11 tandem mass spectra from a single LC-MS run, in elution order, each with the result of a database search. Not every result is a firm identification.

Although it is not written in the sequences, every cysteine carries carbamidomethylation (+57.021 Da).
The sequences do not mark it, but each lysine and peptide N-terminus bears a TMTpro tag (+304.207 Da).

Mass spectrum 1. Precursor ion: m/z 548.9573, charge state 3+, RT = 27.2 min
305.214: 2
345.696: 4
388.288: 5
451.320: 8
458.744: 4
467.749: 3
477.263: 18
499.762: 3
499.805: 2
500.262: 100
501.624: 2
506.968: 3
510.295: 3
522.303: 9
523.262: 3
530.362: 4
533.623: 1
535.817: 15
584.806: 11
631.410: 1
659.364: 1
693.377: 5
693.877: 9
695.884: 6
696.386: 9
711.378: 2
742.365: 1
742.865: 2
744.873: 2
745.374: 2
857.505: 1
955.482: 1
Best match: GDGRPET[+79.9663]PK (confidence 99%)
What each peak is: 305.214: tag ion; 345.696: b(4)++; 451.320: y(1); 458.744: b(6)++; 477.263: b(2); 500.262: b(7)-H3PO4++; 530.362: y(2)-H2O; 535.817: y(7)-H3PO4++; 584.806: y(7)++; 631.410: y(3)-H3PO4; 711.378: y(3)-H2O; 857.505: y(5)-H3PO4; 955.482: y(5)

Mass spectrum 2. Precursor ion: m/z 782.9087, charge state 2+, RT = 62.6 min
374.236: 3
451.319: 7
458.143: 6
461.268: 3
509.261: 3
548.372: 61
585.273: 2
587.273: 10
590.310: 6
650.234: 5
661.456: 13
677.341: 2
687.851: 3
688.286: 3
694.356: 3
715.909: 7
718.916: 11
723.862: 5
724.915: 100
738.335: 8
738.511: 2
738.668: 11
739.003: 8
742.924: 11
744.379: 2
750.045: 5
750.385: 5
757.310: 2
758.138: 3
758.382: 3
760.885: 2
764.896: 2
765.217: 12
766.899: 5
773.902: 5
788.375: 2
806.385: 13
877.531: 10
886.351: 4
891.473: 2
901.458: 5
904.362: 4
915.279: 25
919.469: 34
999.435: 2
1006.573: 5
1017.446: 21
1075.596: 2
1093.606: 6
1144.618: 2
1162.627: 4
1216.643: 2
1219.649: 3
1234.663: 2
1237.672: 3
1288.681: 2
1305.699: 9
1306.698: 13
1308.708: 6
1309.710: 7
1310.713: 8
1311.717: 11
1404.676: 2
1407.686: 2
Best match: S[+79.9663]SESELPK (confidence 95%)
What each peak is: 451.319: y(1); 461.268: b(2)-H3PO4; 548.372: y(2); 590.310: b(3)-H3PO4; 661.456: y(3); 677.341: b(4)-H3PO4; 688.286: b(3); 757.310: b(4)-H2O; 773.902: precursor-H2O++; 806.385: b(5)-H3PO4; 877.531: y(5); 886.351: b(5)-H2O; 904.362: b(5); 919.469: b(6)-H3PO4; 999.435: b(6)-H2O; 1006.573: y(6); 1017.446: b(6); 1075.596: y(7)-H2O; 1093.606: y(7)

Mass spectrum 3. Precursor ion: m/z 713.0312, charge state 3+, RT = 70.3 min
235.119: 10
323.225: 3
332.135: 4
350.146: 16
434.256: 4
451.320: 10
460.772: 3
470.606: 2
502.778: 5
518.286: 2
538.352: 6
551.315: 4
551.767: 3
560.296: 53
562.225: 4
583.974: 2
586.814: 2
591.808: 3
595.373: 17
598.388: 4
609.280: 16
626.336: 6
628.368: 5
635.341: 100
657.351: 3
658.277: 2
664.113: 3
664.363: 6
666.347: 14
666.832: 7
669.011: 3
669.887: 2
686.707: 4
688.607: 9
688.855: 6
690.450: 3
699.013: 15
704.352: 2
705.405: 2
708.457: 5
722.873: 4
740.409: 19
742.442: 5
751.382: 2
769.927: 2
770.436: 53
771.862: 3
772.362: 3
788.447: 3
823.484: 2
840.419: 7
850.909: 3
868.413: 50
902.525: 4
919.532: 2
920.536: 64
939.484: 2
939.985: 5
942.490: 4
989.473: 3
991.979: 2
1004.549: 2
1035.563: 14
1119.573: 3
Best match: EGS[+79.9663]PIPHDPDLGSK (confidence 99%)
What each peak is: 235.119: internal-PH; 350.146: internal-PHD; 434.256: b(1); 451.320: y(1); 460.772: y(6)++; 502.778: b(7)-H3PO4++; 518.286: y(7)++; 538.352: y(2); 551.767: b(7)++; 560.296: b(3)-H3PO4; 562.225: internal-PHDPD; 586.814: y(8)++; 595.373: y(3); 609.280: b(8)++; 626.336: y(9)-H2O++; 635.341: y(9)++; 657.351: b(4)-H3PO4; 658.277: b(3); 690.450: y(4)-H2O; 708.457: y(4); 722.873: b(11)-H3PO4++; 740.409: y(11)++; 751.382: b(12)-H3PO4++; 770.436: b(5)-H3PO4; 771.862: b(11)++; 772.362: b(11)++ isotope; 823.484: y(5); 840.419: a(5); 868.413: b(5); 902.525: y(6)-H2O; 920.536: y(6); 1004.549: b(7)-H3PO4; 1035.563: y(7); 1119.573: b(8)-H3PO4

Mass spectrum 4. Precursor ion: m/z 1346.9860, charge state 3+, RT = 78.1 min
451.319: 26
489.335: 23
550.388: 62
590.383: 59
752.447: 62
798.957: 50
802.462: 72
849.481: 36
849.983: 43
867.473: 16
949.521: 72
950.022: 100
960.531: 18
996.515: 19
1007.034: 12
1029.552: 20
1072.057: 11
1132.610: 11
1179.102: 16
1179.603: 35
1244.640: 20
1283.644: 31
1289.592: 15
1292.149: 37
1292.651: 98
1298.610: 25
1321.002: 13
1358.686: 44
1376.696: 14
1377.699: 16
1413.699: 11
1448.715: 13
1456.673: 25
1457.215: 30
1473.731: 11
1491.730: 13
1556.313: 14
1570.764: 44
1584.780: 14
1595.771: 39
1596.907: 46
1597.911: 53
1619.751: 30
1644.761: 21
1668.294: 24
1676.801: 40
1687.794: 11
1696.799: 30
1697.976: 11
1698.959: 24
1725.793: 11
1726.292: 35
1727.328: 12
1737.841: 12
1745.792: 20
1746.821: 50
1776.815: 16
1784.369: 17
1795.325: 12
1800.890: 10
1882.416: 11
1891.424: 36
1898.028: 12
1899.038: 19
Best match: ALTPDSAS[+79.9663]SGANPESQEDAETPAKEDSDVK (confidence 55%); or ALTPDSASS[+79.9663]GANPESQEDAETPAKEDSDVK (confidence 40%)
Same sequence; the site is what is uncertain.
What each peak is (first sequence): 451.319: y(1); 489.335: b(2); 550.388: y(2); 590.383: b(3); 752.447: y(4); 798.957: y(9)++; 802.462: b(5); 849.481: y(10)++; 849.983: y(10)++ isotope; 867.473: y(5); 949.521: y(12)++; 950.022: y(12)++ isotope; 960.531: b(7); 996.515: y(6); 1007.034: y(13)++; 1029.552: b(8)-H3PO4; 1179.102: y(16)++; 1179.603: y(16)++ isotope; 1244.640: b(11)-H3PO4; 1283.644: y(18)-NH3++; 1292.149: y(18)++; 1292.651: y(18)++ isotope; 1358.686: b(12)-H3PO4; 1456.673: b(12); 1584.780: b(14)-H3PO4; 1596.907: y(9); 1597.911: y(9) isotope; 1898.028: y(12); 1899.038: y(12) isotope

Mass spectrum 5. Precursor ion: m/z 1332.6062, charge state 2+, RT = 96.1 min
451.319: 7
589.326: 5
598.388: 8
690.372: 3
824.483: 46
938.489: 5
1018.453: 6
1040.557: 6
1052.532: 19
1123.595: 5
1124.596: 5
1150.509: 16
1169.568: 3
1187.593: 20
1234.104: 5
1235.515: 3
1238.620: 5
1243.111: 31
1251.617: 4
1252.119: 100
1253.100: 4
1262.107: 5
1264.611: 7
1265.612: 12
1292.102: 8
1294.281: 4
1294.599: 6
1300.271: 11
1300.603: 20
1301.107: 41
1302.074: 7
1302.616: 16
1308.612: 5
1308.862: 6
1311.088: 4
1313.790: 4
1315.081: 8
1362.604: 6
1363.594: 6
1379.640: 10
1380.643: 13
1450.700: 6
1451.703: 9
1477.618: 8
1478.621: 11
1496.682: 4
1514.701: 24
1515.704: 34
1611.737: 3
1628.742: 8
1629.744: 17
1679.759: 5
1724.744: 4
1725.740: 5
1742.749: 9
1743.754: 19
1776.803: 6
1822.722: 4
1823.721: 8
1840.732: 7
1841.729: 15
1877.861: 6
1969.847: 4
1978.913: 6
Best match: SQS[+79.9663]TTFNPDDM[+15.9949]SEPEFK (confidence 45%); or S[+79.9663]QSTTFNPDDM[+15.9949]SEPEFK (confidence 35%); or SQST[+79.9663]TFNPDDM[+15.9949]SEPEFK (confidence 10%)
Same sequence; the site is what is uncertain.
What each peak is (first sequence): 451.319: y(1); 589.326: b(3)-H3PO4; 598.388: y(2); 690.372: b(4)-H3PO4; 824.483: y(4); 938.489: b(6)-H3PO4; 1018.453: b(6)-H2O; 1040.557: y(6); 1052.532: b(7)-H3PO4; 1123.595: y(7)-CH4SO; 1124.596: y(7)-CH4SO isotope; 1150.509: b(7); 1187.593: y(7); 1238.620: y(8)-CH4SO; 1264.611: b(9)-H3PO4; 1300.603: precursor-CH4SO++; 1301.107: precursor-CH4SO++ isotope; 1302.616: y(8); 1379.640: b(10)-H3PO4; 1380.643: b(10)-H3PO4 isotope; 1450.700: y(10)-CH4SO; 1451.703: y(10)-CH4SO isotope; 1477.618: b(10); 1478.621: b(10) isotope; 1496.682: y(10)-H2O; 1514.701: y(10); 1515.704: y(10) isotope; 1628.742: y(11); 1742.749: b(13)-H3PO4; 1743.754: b(13)-H3PO4 isotope; 1822.722: b(13)-H2O; 1840.732: b(13); 1841.729: b(13) isotope

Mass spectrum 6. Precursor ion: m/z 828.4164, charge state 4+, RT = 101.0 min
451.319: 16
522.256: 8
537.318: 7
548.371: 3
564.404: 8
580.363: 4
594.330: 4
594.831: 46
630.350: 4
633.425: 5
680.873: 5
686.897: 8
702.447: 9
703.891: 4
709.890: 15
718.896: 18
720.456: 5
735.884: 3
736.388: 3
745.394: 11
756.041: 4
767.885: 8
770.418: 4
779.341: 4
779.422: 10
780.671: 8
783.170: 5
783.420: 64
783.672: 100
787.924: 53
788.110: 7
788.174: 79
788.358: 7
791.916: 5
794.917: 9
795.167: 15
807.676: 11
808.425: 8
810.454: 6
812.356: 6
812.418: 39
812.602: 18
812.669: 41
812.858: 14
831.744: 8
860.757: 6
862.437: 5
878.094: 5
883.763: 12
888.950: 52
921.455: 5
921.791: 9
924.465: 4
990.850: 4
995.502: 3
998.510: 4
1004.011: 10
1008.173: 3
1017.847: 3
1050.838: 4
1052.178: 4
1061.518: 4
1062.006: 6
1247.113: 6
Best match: LQRELEDATETADAM[+15.9949]NREVSS[+79.9663]LK (confidence 75%); or LQRELEDATETADAM[+15.9949]NREVS[+79.9663]SLK (confidence 25%)
Same sequence; the site is what is uncertain.
What each peak is (first sequence): 451.319: y(1); 537.318: b(6)++; 564.404: y(2); 594.831: b(7)++; 630.350: b(8)++; 633.425: y(3)-H3PO4; 680.873: b(9)++; 718.896: y(10)-H3PO4++; 720.456: y(4)-H3PO4; 735.884: y(10)-CH4SO++; 736.388: b(10)-H2O++; 745.394: b(10)++; 767.885: y(10)++; 812.418: precursor-CH4SO++++; 812.669: precursor-CH4SO++++ isotope; 831.744: b(19)+++; 860.757: b(20)+++; 888.950: b(13)++; 924.465: b(14)++; 1062.006: y(16)++; 1247.113: b(19)++

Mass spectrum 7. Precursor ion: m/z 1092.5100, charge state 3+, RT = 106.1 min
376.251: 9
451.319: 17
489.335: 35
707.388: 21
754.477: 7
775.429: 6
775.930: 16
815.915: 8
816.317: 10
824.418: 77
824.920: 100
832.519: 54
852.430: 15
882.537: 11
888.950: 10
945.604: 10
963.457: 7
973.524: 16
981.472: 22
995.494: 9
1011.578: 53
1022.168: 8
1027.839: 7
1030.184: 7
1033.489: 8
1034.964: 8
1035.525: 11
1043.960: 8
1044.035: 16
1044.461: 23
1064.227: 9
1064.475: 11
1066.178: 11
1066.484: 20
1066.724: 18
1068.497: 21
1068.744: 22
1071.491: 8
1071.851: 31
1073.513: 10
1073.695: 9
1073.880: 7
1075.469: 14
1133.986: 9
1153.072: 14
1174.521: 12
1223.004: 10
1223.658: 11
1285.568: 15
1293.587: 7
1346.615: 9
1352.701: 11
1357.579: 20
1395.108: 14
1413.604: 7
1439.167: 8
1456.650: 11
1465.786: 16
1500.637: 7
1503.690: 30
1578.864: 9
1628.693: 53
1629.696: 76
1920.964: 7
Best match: TTEAPCS[+79.9663]PGSQQPPS[+79.9663]PDELPANVK (confidence 80%); or TTEAPCSPGS[+79.9663]QQPPS[+79.9663]PDELPANVK (confidence 10%)
Same sequence; the site is what is uncertain.
What each peak is (first sequence): 451.319: y(1); 707.388: b(4); 775.429: y(12)-H3PO4++; 824.418: y(12)++; 824.920: y(12)++ isotope; 832.519: y(5); 945.604: y(6); 1033.489: b(7)-H3PO4; 1500.637: b(11); 1628.693: b(12); 1629.696: b(12) isotope

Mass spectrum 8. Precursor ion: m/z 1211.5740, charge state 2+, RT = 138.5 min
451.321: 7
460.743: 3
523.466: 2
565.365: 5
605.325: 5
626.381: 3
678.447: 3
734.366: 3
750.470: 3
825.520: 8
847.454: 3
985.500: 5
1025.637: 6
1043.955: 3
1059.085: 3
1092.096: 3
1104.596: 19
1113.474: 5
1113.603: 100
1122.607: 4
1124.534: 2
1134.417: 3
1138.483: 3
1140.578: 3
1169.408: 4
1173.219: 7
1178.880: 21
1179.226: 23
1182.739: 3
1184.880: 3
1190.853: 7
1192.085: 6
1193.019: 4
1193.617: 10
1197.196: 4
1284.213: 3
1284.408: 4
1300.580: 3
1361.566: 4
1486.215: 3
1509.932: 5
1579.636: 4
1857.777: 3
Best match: GQDELS[+79.9663]S[+79.9663]SESLFINK (confidence 40%); or GQDELS[+79.9663]SS[+79.9663]ESLFINK (confidence 25%); or GQDELSS[+79.9663]S[+79.9663]ESLFINK (confidence 20%)
Same sequence; the site is what is uncertain.
What each peak is (first sequence): 451.321: y(1); 565.365: y(2); 605.325: b(3); 678.447: y(3); 734.366: b(4); 825.520: y(4); 847.454: b(5); 1025.637: y(6); 1579.636: b(11)-H2O; 1857.777: b(13)

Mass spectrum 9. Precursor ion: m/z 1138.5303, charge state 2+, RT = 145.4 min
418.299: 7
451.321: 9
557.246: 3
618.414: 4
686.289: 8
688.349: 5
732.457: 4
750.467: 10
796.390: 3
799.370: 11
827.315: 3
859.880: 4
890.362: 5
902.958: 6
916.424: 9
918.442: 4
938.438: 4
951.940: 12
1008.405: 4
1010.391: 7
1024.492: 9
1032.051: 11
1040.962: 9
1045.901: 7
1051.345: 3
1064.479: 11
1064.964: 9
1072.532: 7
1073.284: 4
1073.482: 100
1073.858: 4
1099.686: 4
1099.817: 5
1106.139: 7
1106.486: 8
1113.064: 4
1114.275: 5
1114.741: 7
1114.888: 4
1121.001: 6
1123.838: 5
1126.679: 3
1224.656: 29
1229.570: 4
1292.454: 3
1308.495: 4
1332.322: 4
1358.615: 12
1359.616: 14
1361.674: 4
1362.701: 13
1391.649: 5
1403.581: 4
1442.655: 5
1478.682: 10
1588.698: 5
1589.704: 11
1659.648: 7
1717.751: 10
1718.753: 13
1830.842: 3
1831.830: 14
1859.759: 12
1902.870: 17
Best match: ITVNGDS[+79.9663]SAETEELANEI (confidence 55%); or ITVNGDSS[+79.9663]AETEELANEI (confidence 35%)
Same sequence; the site is what is uncertain.
What each peak is (first sequence): 418.299: b(1); 618.414: b(3); 688.349: y(6); 732.457: b(4); 918.442: y(8); 1229.570: b(9); 1358.615: b(10); 1359.616: b(10) isotope; 1361.674: b(11)-H3PO4; 1588.698: b(12); 1717.751: b(13); 1718.753: b(13) isotope; 1830.842: b(14)

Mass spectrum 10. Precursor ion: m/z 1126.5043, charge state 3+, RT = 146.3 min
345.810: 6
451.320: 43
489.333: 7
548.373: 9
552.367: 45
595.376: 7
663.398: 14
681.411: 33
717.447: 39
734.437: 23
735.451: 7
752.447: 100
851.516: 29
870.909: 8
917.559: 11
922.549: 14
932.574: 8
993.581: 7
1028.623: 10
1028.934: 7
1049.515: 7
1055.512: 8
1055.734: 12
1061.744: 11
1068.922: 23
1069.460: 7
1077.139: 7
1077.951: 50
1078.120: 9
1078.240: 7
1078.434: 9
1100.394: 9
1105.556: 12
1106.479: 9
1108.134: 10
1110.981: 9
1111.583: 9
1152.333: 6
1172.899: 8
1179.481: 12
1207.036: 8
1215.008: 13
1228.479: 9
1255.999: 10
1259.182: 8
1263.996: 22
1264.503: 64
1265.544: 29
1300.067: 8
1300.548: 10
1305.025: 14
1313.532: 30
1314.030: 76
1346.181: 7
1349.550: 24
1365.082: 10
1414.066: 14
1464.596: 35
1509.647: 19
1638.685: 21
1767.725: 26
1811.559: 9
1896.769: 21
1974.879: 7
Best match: ALDISLS[+79.9663]S[+79.9663]EEEEEGDEEEAVAETK (confidence 85%); or ALDIS[+79.9663]LS[+79.9663]SEEEEEGDEEEAVAETK (confidence 5%); or ALDIS[+79.9663]LSS[+79.9663]EEEEEGDEEEAVAETK (confidence 5%)
Same sequence; the site is what is uncertain.
What each peak is (first sequence): 451.320: y(1); 489.333: b(2); 552.367: y(2); 663.398: y(3)-H2O; 681.411: y(3); 717.447: b(4); 734.437: y(4)-H2O; 752.447: y(4); 851.516: y(5); 917.559: b(6); 922.549: y(6); 1509.647: b(10); 1638.685: b(11); 1767.725: b(12); 1896.769: b(13)

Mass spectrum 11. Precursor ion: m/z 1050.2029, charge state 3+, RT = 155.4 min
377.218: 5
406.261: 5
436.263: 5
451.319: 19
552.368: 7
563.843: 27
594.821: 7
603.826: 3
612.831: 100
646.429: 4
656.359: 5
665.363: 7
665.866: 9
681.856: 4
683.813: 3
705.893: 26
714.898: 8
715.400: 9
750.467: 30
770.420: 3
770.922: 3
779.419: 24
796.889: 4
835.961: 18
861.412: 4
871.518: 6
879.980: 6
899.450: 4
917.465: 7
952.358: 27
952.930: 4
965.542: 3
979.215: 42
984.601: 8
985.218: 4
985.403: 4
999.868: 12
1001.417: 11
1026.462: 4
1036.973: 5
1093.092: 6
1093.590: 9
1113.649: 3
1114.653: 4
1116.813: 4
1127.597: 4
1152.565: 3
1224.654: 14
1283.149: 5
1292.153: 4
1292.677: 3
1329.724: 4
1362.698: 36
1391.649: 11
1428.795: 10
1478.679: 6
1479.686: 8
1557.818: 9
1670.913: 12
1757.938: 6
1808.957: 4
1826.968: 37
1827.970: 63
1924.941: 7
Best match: TPSPLALEDTVELSS[+79.9663]PPLS[+79.9663]PTTK (confidence 98%)
What each peak is: 406.261: b(1); 451.319: y(1); 552.368: y(2); 563.843: y(8)-H3PO4++; 603.826: y(8)-H2O++; 612.831: y(8)++; 750.467: y(4); 871.518: b(6); 899.450: y(5)-H2O; 917.465: y(5); 984.601: b(7); 1113.649: b(8); 1114.653: b(8) isotope; 1127.597: y(7); 1224.654: y(8); 1329.724: b(10); 1391.649: y(9); 1428.795: b(11); 1478.679: y(10); 1479.686: y(10) isotope; 1557.818: b(12); 1670.913: b(13); 1757.938: b(14); 1826.968: b(15)-H3PO4; 1827.970: b(15)-H3PO4 isotope; 1924.941: b(15)

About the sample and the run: Material from Mus musculus was analysed. The study asks how the Parkinson's disease-linked LRRK2 G2019S variant, and a kinase-dead D1994A mutant, change LRRK2 substrate phosphorylation in mouse bone marrow-derived macrophages after lysosomal damage. Wild-type and mutant macrophages, untreated or treated with LLOMe, were compared by TMTpro 16-plex proteomics and phosphoproteomics with four replicates per condition. Recorded for this sample: material: bone marrow-derived macrophages. Digestion was done with trypsin. Tandem mass spectra were obtained on Orbitrap Eclipse by means of CID fragmentation.